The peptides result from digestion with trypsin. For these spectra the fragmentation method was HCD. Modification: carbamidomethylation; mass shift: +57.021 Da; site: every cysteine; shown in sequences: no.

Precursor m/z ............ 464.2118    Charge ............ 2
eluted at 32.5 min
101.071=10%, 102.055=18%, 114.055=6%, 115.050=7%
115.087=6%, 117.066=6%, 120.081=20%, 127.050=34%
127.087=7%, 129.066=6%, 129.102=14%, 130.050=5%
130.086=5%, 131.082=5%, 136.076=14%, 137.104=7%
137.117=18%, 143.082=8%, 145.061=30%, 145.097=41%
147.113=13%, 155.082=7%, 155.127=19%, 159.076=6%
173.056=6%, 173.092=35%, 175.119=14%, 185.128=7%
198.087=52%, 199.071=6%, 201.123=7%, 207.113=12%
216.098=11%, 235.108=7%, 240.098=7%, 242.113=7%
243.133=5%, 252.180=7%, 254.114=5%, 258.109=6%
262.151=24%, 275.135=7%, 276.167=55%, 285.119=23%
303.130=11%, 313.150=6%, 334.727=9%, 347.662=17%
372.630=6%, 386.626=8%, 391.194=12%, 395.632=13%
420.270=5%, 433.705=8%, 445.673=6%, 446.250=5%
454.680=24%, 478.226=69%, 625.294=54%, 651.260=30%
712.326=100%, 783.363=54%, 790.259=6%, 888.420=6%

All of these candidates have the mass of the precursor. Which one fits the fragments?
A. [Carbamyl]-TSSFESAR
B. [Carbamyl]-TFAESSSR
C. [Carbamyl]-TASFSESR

Option C. The matched b and y ions number 3 for A, 4 for B and 11 for C.

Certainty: 99%
Explained peaks: 102.055 [imm E]; 117.066 [a1]; 120.081 [imm F]; 131.082 [AS-CO internal]; 145.061 [b1]; 159.076 [AS internal]; 175.119 [y1]; 198.087 [b2-H2O]; 207.113 [SF-CO internal]; 216.098 [b2]; 235.108 [SF internal]; 262.151 [y2]; 275.135 [a3]; 285.119 [b3-H2O]; 303.130 [b3]; 313.150 [y5++]; 347.662 [y6-H2O++]; 391.194 [y3]; 478.226 [y4]; 625.294 [y5]; 712.326 [y6]; 783.363 [y7]